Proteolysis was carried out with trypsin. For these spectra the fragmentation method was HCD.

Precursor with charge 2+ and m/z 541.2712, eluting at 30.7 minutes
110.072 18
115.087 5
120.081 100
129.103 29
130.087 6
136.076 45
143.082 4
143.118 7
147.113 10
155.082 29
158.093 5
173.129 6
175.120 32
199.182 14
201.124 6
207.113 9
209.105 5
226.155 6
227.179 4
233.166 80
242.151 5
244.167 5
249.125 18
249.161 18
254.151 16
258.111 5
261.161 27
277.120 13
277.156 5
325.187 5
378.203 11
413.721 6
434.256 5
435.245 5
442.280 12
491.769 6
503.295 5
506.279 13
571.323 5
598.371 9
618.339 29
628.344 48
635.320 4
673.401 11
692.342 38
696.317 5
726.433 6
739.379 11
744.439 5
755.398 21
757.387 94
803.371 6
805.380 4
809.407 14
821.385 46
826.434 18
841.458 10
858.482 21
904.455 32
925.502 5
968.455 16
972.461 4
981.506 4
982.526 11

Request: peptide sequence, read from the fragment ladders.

The precursor m/z of 541.2712 at charge 2+ translates to a neutral mass of 1080.528 Da.

Here is the y series, read from the C-terminus and starting from water plus a proton (19.018):
y1 175.120: +156.102 = R
y3 435.245: +260.125 = possibly L/I + M(+15.99), or P + Y (order not shown)
y4 506.279: +71.034 = A
y5 635.320: +129.041 = E
y6 692.342: +57.022 = G
y7 821.385: +129.043 = E
y8 968.455: +147.070 = F
From the final y ion to the full peptide (MH+): 113.08 = L/I

Reading, N- to C-terminus: LFEGEA{260.125}R (unresolved stretches are given as masses). Read L as L or I.

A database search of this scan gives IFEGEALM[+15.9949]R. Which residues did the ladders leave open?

- LM[+15.9949]: calculated 260.119, observed 260.125
The whole peptide comes to 1080.527 Da, against 1080.528 measured.

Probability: 0.99
Labelled peaks:
* 120.081 = Imm-F
* 158.093 = y1-NH3
* 175.120 = y1
* 233.166 = a2
* 258.111 = internal-GEA
* 261.161 = b2
* 435.245 = y3
* 442.280 = y4-CH4SO
* 506.279 = y4
* 571.323 = y5-CH4SO
* 628.344 = y6-CH4SO
* 635.320 = y5
* 692.342 = y6
* 757.387 = y7-CH4SO
* 803.371 = y7-H2O
* 821.385 = y7
* 904.455 = y8-CH4SO
* 968.455 = y8